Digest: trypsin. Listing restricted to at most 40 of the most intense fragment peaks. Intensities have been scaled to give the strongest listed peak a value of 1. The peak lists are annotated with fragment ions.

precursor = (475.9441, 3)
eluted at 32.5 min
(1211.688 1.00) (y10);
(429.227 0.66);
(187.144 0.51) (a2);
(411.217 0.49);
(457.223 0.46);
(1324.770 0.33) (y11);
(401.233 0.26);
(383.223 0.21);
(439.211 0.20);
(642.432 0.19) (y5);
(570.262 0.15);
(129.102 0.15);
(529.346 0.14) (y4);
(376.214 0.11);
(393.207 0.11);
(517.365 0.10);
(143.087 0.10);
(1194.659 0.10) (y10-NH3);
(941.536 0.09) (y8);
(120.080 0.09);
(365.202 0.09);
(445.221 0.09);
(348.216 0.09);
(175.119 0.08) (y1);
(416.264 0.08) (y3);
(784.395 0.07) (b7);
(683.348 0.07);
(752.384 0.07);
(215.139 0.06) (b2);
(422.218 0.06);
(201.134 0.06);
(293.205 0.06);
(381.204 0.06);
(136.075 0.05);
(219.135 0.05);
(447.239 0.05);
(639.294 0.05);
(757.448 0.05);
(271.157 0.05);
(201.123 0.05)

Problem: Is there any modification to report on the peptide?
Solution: Yes. Modification(s): deamidation on N7.

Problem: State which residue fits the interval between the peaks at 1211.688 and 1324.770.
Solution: The gap is 113.082, which matches leucine or isoleucine (L/I), residue mass 113.084.

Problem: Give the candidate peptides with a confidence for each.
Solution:
1. TLNRPSN[Deamidated]LLQLR (high, 95%)

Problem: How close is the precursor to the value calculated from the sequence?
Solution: Calculation gives m/z 475.9439, hence an error of +0.4 ppm.